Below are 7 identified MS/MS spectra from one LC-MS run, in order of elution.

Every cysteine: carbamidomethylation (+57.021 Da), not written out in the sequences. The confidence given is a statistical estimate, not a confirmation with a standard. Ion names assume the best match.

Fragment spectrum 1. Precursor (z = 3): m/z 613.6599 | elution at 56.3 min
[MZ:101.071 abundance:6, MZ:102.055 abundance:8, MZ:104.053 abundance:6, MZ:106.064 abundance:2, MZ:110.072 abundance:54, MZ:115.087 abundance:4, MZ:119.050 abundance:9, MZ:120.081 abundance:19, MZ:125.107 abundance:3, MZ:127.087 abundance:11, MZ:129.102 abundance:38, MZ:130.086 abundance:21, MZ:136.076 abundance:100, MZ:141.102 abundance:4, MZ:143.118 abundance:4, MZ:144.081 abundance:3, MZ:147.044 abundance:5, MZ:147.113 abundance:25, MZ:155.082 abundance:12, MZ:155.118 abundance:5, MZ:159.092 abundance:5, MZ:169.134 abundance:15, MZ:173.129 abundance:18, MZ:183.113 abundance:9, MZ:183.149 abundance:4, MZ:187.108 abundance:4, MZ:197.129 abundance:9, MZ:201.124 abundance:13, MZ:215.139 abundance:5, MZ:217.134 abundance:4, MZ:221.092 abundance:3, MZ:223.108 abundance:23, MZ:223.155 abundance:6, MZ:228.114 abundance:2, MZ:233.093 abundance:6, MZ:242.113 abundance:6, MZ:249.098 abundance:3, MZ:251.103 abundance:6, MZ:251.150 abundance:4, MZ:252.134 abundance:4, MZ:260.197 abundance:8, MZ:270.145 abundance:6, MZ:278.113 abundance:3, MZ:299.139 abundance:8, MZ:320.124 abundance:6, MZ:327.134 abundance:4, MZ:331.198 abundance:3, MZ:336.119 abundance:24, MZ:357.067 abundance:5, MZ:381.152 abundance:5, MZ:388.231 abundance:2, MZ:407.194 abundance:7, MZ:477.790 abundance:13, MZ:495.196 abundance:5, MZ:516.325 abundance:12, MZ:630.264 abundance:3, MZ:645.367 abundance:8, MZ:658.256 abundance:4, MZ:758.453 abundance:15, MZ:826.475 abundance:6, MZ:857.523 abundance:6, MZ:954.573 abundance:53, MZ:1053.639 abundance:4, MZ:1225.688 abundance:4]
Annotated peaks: {"147.113": "y1", "516.325": "y4", "645.367": "y5", "758.453": "y6", "857.523": "y7", "954.573": "y8", "477.790": "y8^2+", "1053.639": "y9", "1225.688": "y11", "201.124": "b2", "129.102": "y1-18", "130.086": "y1-17", "183.113": "b2-18", "270.145": "b3-18", "173.129": "a2", "169.134": "internal-VP-28", "197.129": "internal-VP", "221.092": "internal-YG", "223.108": "internal-SY-28", "233.093": "internal-SY-18", "251.103": "internal-SY", "299.139": "internal-YY-28", "327.134": "internal-YY", "336.119": "internal-YGD", "102.055": "immonium E", "136.076": "immonium Y"}
Top hit: LSSYYGDVPVIEVRNK
ID confidence: high, 99%
Theoretical neutral mass: 1837.9574 Da | Precursor error: +0.2 ppm | Matched intensity: 64% | Order not fixed by the main ion series: L1-S2, S3-Y5, G6-D7, V13-N15

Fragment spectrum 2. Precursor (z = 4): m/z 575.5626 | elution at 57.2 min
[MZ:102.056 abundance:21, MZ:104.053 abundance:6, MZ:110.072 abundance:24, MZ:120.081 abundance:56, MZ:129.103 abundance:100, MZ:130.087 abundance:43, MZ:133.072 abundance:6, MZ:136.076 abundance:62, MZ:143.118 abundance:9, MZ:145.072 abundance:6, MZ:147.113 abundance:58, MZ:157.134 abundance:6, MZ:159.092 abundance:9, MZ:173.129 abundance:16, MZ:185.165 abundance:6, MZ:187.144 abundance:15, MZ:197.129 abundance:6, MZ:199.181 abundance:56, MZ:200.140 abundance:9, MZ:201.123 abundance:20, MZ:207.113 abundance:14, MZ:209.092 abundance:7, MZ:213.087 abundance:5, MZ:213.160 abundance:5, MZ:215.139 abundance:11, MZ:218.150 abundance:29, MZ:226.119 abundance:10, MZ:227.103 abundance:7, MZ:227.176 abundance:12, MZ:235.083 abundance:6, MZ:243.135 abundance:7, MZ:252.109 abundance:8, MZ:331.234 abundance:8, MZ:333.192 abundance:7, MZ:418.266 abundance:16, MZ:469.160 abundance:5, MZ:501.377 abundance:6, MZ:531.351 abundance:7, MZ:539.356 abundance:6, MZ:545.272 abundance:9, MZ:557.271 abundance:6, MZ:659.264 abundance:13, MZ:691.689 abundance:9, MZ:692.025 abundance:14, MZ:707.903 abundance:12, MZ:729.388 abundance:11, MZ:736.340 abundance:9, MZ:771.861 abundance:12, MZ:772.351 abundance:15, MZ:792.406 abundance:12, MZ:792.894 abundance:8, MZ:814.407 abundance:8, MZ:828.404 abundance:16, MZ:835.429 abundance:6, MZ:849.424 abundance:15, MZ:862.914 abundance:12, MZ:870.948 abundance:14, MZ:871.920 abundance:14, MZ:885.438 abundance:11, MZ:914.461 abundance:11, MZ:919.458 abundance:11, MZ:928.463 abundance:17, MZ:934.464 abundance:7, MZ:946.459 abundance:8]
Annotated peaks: {"147.113": "y1", "218.150": "y2", "331.234": "y3", "418.266": "y4", "531.351": "y5", "707.903": "y13^2+", "691.689": "y18^3+", "729.388": "y19^3+", "227.176": "b2", "885.438": "b7", "792.406": "b13^2+", "849.424": "b14^2+", "129.103": "y1-18", "130.087": "y1-17", "200.140": "y2-18", "201.123": "y2-17", "199.181": "a2", "102.056": "immonium E", "692.025": "y18^3+ isotope"}
Top hit: LLEEERDQRLTAENALSLAK
ID confidence: high, 99%
Theoretical neutral mass: 2298.2179 Da | Precursor error: +1.5 ppm | Matched intensity: 47% | Order not fixed by the main ion series: E3-D7, Q8-E13

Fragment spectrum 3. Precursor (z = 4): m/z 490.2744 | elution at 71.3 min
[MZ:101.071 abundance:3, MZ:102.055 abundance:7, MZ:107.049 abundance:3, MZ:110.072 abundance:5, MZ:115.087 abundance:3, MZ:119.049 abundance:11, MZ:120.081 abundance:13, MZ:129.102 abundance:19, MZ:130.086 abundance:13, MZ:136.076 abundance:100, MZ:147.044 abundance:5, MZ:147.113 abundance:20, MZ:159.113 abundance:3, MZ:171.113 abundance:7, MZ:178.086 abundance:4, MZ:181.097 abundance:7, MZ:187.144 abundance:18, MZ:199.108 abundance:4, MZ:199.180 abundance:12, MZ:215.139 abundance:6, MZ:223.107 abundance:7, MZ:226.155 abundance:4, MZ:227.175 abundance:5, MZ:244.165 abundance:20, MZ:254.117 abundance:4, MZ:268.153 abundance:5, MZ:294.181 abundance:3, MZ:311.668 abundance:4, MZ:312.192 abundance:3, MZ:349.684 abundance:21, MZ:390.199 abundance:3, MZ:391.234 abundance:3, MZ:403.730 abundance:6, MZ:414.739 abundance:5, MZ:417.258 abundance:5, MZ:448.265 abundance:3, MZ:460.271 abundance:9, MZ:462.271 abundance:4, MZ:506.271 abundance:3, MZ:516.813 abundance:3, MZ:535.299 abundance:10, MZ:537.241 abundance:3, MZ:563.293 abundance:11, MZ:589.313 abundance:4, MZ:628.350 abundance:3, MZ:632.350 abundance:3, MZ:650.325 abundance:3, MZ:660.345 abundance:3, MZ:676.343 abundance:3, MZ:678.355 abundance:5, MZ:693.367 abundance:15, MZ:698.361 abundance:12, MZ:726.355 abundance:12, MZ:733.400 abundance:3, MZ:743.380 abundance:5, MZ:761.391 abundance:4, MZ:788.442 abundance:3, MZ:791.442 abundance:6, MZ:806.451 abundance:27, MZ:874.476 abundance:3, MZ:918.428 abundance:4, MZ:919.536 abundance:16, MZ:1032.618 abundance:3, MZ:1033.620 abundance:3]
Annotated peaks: {"147.113": "y1", "294.181": "y2", "390.199": "b3", "693.367": "b5", "806.451": "b6", "403.730": "b6^2+", "919.536": "b7", "460.271": "b7^2+", "129.102": "y1-18", "130.086": "y1-17", "676.343": "b5-17", "788.442": "b6-18", "102.055": "a1", "215.139": "a2", "199.180": "internal-LL-28", "227.175": "internal-LL", "417.258": "internal-LFR", "101.071": "immonium Q", "110.072": "immonium H", "120.081": "immonium F", "136.076": "immonium Y"}
Top hit: ELFRFLLQGFIYHFK
ID confidence: fairly high, 90%
Theoretical neutral mass: 1957.0614 Da | Precursor error: +3.6 ppm | Matched intensity: 53% | Order not fixed by the main ion series: E1-F3, R4-F5, Q8-H13
Looks chimeric with: YSVRGYPTLLLFRGGEK, charge 4, m/z 489.77; its peaks: b4 506.271, b5 563.293, b6 726.355, y9 1032.618

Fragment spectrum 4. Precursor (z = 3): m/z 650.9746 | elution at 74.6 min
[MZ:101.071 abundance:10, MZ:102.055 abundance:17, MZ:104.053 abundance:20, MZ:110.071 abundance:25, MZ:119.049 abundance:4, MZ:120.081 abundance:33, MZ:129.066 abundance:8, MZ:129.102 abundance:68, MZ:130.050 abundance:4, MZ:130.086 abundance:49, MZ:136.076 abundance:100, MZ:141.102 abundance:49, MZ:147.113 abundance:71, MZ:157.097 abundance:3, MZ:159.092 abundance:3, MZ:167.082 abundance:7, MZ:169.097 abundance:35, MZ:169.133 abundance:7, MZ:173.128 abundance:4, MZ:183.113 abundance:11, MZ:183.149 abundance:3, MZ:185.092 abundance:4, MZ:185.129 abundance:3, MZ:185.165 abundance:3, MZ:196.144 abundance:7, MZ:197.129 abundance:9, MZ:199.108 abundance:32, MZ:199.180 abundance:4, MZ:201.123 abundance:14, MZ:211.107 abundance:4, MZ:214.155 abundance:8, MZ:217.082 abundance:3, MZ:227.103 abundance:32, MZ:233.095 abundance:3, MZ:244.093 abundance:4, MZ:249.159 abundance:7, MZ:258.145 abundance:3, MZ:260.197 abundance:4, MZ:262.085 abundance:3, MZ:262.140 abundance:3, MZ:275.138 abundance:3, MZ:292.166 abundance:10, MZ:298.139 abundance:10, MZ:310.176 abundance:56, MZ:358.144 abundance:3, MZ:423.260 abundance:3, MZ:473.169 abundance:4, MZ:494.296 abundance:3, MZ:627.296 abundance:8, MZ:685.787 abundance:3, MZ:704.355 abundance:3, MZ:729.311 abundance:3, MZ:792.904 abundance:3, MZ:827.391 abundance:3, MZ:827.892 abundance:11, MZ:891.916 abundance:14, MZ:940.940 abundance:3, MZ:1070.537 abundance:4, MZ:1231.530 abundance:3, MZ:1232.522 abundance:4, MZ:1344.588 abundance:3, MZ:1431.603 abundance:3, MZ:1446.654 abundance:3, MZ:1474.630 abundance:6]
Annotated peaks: {"147.113": "y1", "310.176": "y2", "423.260": "y3", "494.296": "y4", "704.355": "y11^2+", "827.391": "y13^2+", "891.916": "y14^2+", "627.296": "y15^3+", "169.097": "b2", "298.139": "b3", "729.311": "b12^2+", "129.102": "y1-18", "130.086": "y1-17", "292.166": "y2-18", "141.102": "a2", "185.129": "internal-AI", "199.108": "internal-PE-28", "227.103": "internal-PE", "233.095": "internal-TM", "244.093": "internal-DQ", "358.144": "internal-PEM", "473.169": "internal-PEMD", "101.071": "immonium Q", "102.055": "immonium E", "104.053": "immonium M", "120.081": "immonium F", "136.076": "immonium Y"}
Top hit: APEMDQFYRSTMAIYK
ID confidence: fairly high, 90%
Theoretical neutral mass: 1949.9016 Da | Precursor error: +0.2 ppm | Matched intensity: 76% | Order not fixed by the main ion series: M4-D5, Q6-M12

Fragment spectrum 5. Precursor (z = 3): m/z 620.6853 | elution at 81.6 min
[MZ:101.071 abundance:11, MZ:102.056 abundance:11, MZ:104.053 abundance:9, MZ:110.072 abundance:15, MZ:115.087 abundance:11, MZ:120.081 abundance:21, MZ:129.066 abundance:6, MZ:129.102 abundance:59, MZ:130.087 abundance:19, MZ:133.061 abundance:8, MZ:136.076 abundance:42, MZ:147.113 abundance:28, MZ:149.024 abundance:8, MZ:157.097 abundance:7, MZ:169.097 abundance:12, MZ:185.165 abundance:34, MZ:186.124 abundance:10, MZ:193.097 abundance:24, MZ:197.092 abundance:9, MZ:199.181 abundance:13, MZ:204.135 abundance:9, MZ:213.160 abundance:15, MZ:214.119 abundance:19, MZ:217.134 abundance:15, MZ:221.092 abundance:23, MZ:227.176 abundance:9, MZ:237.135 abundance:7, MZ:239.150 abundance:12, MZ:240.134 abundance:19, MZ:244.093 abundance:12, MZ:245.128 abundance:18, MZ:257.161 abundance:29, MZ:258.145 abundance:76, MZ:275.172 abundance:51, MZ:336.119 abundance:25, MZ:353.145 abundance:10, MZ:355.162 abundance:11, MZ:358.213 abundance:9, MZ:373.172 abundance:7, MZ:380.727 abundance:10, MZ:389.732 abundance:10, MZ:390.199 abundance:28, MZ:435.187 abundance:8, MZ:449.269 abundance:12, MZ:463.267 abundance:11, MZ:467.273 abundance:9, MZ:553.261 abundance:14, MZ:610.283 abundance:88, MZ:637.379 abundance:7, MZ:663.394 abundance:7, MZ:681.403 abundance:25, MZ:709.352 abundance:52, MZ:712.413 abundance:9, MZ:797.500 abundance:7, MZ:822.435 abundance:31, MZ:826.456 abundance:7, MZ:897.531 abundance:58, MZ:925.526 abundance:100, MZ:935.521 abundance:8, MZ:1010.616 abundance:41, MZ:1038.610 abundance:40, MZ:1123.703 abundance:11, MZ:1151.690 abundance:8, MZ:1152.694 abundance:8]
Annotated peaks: {"147.113": "y1", "275.172": "y2", "390.199": "y3", "553.261": "y4", "610.283": "y5", "709.352": "y6", "822.435": "y7", "935.521": "y8", "214.119": "b2", "467.273": "b4", "681.403": "b6", "389.732": "b7^2+", "925.526": "b8", "463.267": "b8^2+", "1038.610": "b9", "1151.690": "b10", "129.102": "y1-18", "130.087": "y1-17", "257.161": "y2-18", "258.145": "y2-17", "373.172": "y3-17", "197.092": "b2-17", "663.394": "b6-18", "380.727": "b7-18^2+", "186.124": "a2", "897.531": "a8", "1010.616": "a9", "1123.703": "a10", "157.097": "internal-VG", "185.165": "internal-LV-28", "193.097": "internal-GY-28", "199.181": "internal-IL-28", "213.160": "internal-LV", "217.134": "internal-PF-28", "221.092": "internal-GY", "227.176": "internal-IL", "244.093": "internal-DQ", "245.128": "internal-PF", "336.119": "internal-GYD", "358.213": "internal-PFI", "435.187": "internal-VGYD", "712.413": "internal-PRLTPF", "101.071": "immonium Q", "120.081": "immonium F", "136.076": "immonium Y", "1152.694": "b10 isotope"}
Top hit: VNPRLTPFILVGYDQK
ID confidence: high, 99%
Theoretical neutral mass: 1859.0305 Da | Precursor error: +1.9 ppm | Matched intensity: 87% | Order not fixed by the main ion series: V1-N2, P3-R4, L5-T6

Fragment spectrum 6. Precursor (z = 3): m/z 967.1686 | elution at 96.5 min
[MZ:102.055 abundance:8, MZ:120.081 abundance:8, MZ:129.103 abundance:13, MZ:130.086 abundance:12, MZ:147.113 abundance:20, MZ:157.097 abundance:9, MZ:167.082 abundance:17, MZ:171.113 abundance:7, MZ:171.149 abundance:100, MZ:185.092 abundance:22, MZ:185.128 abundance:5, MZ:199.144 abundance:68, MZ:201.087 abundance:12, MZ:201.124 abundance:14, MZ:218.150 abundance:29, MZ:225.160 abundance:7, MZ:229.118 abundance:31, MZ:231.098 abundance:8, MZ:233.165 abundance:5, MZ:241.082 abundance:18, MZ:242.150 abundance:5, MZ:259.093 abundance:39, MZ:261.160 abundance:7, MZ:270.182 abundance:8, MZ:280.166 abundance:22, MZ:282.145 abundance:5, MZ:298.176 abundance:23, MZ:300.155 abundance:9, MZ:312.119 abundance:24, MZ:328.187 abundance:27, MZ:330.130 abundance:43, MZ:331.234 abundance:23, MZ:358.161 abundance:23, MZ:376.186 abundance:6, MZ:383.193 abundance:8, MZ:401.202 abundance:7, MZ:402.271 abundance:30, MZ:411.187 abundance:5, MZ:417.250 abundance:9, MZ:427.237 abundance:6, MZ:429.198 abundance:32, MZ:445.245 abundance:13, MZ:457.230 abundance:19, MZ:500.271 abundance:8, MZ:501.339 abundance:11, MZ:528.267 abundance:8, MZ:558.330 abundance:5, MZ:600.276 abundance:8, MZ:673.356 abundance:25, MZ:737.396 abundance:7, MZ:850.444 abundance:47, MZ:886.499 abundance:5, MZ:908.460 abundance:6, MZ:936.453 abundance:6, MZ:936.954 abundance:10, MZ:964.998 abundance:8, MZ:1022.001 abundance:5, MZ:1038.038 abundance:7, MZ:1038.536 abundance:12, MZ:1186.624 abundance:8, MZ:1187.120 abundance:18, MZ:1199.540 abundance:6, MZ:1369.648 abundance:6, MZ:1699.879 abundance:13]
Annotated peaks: {"147.113": "y1", "218.150": "y2", "331.234": "y3", "402.271": "y4", "501.339": "y5", "886.499": "y9", "737.396": "y14^2+", "1699.879": "y16", "850.444": "y16^2+", "1038.038": "y19^2+", "1186.624": "y22^2+", "199.144": "b2", "328.187": "b3", "457.230": "b4", "528.267": "b5", "129.103": "y1-18", "130.086": "y1-17", "201.124": "y2-17", "500.271": "y10-18^2+", "171.149": "a2", "157.097": "internal-PS-28", "167.082": "internal-PS-18", "171.113": "internal-AV", "185.092": "internal-PS", "185.128": "internal-AL", "201.087": "internal-EA", "229.118": "internal-VE", "231.098": "internal-ET", "233.165": "internal-IF-28", "241.082": "internal-EE-18", "242.150": "internal-AVA", "259.093": "internal-EE", "261.160": "internal-IF", "280.166": "internal-PSI-18", "298.176": "internal-PSI", "312.119": "internal-EEA-18", "330.130": "internal-EEA", "358.161": "internal-VEE", "376.186": "internal-FLD", "429.198": "internal-VEEA", "445.245": "internal-PSIF", "558.330": "internal-PSIFL", "673.356": "internal-PSIFLD", "102.055": "immonium E", "120.081": "immonium F", "1038.536": "y19^2+ isotope", "1187.120": "y22^2+ isotope"}
Top hit: VVEEAPSIFLDPETRQAMGEQAVALAK
ID confidence: high, 99%
Theoretical neutral mass: 2898.4797 Da | Precursor error: +1.5 ppm | Matched intensity: 88% | Order not fixed by the main ion series: P6-I8, F9-D11, P12-E13, T14-M18, G19-A22

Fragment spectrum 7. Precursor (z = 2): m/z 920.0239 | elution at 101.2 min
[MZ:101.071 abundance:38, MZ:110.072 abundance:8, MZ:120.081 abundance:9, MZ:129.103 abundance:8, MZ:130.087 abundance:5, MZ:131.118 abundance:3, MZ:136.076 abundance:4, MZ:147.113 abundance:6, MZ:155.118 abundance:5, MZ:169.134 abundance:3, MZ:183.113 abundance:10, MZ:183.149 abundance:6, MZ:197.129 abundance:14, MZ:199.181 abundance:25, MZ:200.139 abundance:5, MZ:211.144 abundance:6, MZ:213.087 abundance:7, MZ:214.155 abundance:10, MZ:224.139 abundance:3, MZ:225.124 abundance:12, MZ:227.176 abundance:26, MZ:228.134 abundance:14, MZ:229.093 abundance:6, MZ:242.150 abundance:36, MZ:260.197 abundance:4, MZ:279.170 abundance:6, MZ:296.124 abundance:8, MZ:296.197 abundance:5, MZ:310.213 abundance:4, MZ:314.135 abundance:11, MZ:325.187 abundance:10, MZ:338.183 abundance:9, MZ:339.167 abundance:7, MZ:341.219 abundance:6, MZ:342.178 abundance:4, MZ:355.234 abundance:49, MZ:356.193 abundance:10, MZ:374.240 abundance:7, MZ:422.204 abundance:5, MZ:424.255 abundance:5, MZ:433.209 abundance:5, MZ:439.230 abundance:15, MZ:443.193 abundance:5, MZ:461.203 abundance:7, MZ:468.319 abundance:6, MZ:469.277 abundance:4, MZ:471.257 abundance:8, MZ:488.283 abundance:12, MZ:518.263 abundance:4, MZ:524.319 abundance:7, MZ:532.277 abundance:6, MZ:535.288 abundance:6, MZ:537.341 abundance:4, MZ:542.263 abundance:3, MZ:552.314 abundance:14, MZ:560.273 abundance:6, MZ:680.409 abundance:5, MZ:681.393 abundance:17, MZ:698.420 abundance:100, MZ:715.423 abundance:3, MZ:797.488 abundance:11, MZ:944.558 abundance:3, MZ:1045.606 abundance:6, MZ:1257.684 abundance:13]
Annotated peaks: {"147.113": "y1", "260.197": "y2", "374.240": "y3", "488.283": "y4", "698.420": "y6", "797.488": "y7", "944.558": "y8", "1045.606": "y9", "1257.684": "y11", "227.176": "b2", "355.234": "b3", "468.319": "b4", "129.103": "y1-18", "130.087": "y1-17", "471.257": "y4-17", "681.393": "y6-17", "199.181": "a2", "169.134": "internal-VP-28", "183.149": "internal-PL-28", "197.129": "internal-VP", "200.139": "internal-LN-28", "211.144": "internal-PL", "213.087": "internal-PD", "214.155": "internal-LQ-28", "228.134": "internal-LN", "229.093": "internal-NN", "242.150": "internal-LQ", "296.124": "internal-PDT-18", "310.213": "internal-VPL", "314.135": "internal-PDT", "325.187": "internal-LNP", "342.178": "internal-LNN", "356.193": "internal-QLN", "424.255": "internal-VPLN", "439.230": "internal-PLNN", "461.203": "internal-PDTF", "469.277": "internal-LQLN", "552.314": "internal-PLNNL", "560.273": "internal-PDTFV", "101.071": "immonium Q", "120.081": "immonium F"}
Top hit: ILQLNPDTFVPLNNLK
ID confidence: high, 99%
Theoretical neutral mass: 1838.0302 Da | Precursor error: +1.7 ppm | Matched intensity: 81% | Order not fixed by the main ion series: P6-D7, P11-L12

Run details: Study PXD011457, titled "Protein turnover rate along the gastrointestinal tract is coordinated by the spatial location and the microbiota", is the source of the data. Source organism: Mus musculus. Conditions of this sample: fraction: SAX fraction pH 3. Peptides were generated by digestion with trypsin. Fragmentation mode: HCD.